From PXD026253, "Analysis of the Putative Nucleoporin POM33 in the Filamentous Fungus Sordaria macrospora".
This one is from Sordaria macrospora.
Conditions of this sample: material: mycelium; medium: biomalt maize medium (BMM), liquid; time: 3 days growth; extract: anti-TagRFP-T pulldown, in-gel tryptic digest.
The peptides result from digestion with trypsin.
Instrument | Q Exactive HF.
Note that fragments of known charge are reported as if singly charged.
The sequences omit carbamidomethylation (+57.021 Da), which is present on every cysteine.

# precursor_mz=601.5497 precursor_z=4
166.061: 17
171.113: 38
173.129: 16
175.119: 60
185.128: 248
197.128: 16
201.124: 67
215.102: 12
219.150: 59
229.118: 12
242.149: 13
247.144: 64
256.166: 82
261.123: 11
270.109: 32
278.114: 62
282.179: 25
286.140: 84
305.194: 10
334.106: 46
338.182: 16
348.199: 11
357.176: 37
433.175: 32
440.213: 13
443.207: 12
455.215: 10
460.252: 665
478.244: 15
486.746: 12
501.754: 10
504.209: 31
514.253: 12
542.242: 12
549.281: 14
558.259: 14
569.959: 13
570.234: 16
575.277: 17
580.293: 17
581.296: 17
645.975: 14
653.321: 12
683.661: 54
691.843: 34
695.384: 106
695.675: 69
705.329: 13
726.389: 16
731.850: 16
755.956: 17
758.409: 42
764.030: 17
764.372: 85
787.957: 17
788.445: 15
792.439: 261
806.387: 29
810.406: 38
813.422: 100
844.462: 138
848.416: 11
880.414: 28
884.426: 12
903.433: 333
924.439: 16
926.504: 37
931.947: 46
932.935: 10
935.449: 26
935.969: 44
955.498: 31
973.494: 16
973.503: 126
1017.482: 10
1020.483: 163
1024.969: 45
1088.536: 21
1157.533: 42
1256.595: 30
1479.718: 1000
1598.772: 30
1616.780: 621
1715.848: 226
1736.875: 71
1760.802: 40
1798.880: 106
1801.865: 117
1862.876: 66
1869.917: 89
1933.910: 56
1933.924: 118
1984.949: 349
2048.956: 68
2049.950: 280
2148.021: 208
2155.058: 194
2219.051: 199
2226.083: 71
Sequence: LAAVDAM[Oxidation]VHPFFDELRDPSTR
Est. probability: 0.99
Mods: oxidation on M7 | Theoretical neutral mass: 2402.1689 Da | Intensity explained: 65% | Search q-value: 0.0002 | Protein match: Protein kinase domain-containing protein (SMACR_04408, A0A8S8ZN98) | Position in protein: 286-306 | Organism: Sordaria macrospora
Peaks accounted for:
int(AV): 171.113
y1: 175.119
b2: 185.128
int(VD): 215.102
int(AAV): 242.149
b3: 256.166
int(AVD): 286.140
int(DAM[Oxidation]): 334.106
int(AAVD): 357.176
int(VDAM[Oxidation]): 433.175
y4: 460.252
y5: 575.277
y17+++: 683.661
y11++: 691.843
y12-NH3++: 731.850
y20+++: 764.030
y7: 844.462
y15++: 931.947
y8-H2O: 955.498
y8: 973.503
y17++: 1024.969
y9: 1088.536
y12: 1479.718
y13-H2O: 1598.772
y13: 1616.780
y14: 1715.848
y15-CH4SO: 1798.880
y15: 1862.876
y16-CH4SO: 1869.917
y16: 1933.924
y17-CH4SO: 1984.949
y17: 2048.956
y18: 2148.021
y19-CH4SO: 2155.058
y19: 2219.051
y20-CH4SO: 2226.083